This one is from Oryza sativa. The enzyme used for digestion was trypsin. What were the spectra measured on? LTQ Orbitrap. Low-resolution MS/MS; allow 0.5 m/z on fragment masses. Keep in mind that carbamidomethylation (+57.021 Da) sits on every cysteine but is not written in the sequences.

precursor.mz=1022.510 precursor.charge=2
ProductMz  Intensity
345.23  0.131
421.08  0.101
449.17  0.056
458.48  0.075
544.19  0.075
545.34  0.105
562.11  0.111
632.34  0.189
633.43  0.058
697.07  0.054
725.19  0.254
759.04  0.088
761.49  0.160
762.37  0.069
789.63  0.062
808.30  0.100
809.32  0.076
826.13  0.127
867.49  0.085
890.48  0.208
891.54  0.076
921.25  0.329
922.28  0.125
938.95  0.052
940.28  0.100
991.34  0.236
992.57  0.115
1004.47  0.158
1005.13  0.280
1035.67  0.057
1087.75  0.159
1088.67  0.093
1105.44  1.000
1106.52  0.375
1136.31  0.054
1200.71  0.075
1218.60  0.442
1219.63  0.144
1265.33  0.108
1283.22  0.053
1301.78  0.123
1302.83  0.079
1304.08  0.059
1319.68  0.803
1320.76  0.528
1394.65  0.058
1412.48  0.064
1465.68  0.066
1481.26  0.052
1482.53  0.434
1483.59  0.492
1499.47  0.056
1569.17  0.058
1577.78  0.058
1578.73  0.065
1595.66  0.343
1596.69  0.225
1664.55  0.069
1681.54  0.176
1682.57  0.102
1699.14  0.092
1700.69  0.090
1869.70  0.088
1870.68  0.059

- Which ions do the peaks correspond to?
  345.23,y3 +GLR
458.48,y4 +I
545.34,y5 +S
632.34,y6 +S
761.49,y7 +E
890.48,y8 +E
991.34,y9 +T
1105.44,y10 +N
1218.60,y11 +I
1319.68,y12 +T
1482.53,y13 +Y
1595.66,y14 +L
449.17,b4
562.11,b5 +L
725.19,b6 +Y
826.13,b7 +T
1412.48,b12
1499.47,b13 +S
1869.70,b17
1200.71,y11-H2O
1465.68,y13-NH3
1577.78,y14-H2O
1578.73,y14-NH3
867.49,y16-H2O^2
544.19,b5-H2O
808.30,b7-H2O
921.25,b8-H2O
1136.31,b10-H2O
1394.65,b12-H2O
1681.54,b15-H2O
421.08,a4
633.43,y6 iso1
762.37,y7 iso1
891.54,y8 iso1
922.28,b8-H2O iso1
1106.52,y10 iso1
1219.63,y11 iso1
1320.76,y12 iso1
1483.59,y13 iso1
1596.69,y14 iso1
1682.57,b15-H2O iso1
1870.68,b17 iso1

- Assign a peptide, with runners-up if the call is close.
  YEGVLYTINTEESSIGLR, 99%

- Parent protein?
  AlphaSNBP(B)-like (Os06g0496000, A0A0P0WXB3), residues 25 to 42; number of other genes with the same peptide: 1.

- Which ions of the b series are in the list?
  b4, b5, b6, b7, b12, b13 and b17.